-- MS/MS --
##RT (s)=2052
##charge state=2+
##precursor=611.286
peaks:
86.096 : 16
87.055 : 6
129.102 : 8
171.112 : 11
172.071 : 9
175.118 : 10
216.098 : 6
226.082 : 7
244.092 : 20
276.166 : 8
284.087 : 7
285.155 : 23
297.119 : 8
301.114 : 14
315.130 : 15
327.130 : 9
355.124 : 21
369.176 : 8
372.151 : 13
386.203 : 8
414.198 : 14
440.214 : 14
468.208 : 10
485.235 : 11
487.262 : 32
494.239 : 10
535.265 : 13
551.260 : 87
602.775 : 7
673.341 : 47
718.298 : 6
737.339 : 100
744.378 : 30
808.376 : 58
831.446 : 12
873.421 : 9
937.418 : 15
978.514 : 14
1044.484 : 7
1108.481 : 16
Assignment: LGNEAWGAM[Oxidation]TR
Certainty: 0.99
Also possible: none
Molecular formula: C51H80N16O17S
Share of listed intensity explained: 86%
Observed mass: 1220.557 Da
Residues whose order the peaks leave open: A8-M9
Peak labels: y6 (737.339); y5 (551.260); y7 (808.376); y6-CH4SO (673.341); y5-CH4SO (487.262); y7-CH4SO (744.378); b3 (285.155); internal NE (244.092); y10 (1108.481); Imm-L/I (86.096); internal NEA (315.130); y8 (937.418); internal GNE (301.114); b4 (414.198); internal GNEA (372.151); b2 (171.112); b5 (485.235); y4 (494.239); b5-NH3 (468.208); y1 (175.118); y8-CH4SO (873.421); internal GN (172.071); y2 (276.166); a4 (386.203); internal NEA-H2O (297.119); y6++ (369.176); internal NE-H2O (226.082); parent-NH3++ (602.775); y10-CH4SO (1044.484); Imm-N (87.055); internal NE-CO (216.098)

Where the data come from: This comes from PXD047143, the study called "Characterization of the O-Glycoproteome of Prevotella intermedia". Sample source (organism): Prevotella intermedia ATCC 25611 = DSM 20706. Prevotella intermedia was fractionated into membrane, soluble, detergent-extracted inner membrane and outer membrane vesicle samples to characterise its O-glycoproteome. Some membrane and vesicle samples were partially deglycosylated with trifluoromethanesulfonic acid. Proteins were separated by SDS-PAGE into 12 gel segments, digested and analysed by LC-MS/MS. Sample details: strain: ATCC 25611. The proteins underwent trypsin digestion. The measurements were made on Orbitrap Fusion Lumos.